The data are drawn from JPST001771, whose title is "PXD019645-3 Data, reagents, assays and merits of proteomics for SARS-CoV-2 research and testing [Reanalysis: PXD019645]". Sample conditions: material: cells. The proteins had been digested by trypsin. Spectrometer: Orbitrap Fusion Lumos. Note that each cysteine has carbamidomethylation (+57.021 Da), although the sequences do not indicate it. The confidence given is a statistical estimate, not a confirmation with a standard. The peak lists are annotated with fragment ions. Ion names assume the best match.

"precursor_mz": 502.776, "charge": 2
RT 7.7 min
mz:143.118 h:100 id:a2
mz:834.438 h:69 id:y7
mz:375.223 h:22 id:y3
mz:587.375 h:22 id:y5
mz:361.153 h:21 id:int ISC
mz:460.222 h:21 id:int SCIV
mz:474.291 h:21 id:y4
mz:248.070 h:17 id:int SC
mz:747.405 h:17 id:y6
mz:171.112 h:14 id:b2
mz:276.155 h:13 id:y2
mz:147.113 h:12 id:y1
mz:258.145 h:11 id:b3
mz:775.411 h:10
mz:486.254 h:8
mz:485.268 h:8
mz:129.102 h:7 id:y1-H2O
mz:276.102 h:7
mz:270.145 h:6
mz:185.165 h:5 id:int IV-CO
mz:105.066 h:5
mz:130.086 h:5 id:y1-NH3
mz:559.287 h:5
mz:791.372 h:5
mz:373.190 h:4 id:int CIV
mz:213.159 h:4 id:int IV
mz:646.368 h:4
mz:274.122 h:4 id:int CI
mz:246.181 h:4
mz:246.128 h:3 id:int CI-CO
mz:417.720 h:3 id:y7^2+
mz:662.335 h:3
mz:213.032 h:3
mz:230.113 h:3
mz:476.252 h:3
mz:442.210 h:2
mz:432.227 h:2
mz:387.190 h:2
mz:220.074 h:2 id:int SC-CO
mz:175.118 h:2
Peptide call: GISCIVVEK
Certainty: 99%
Other possibilities: nothing close
Mods: only the fixed ones | Calculated mass: 1003.5372 Da | Explained intensity: 83% | Bonds covered: 7 of 8 | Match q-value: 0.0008 | Stretches of unproven order: G1-I2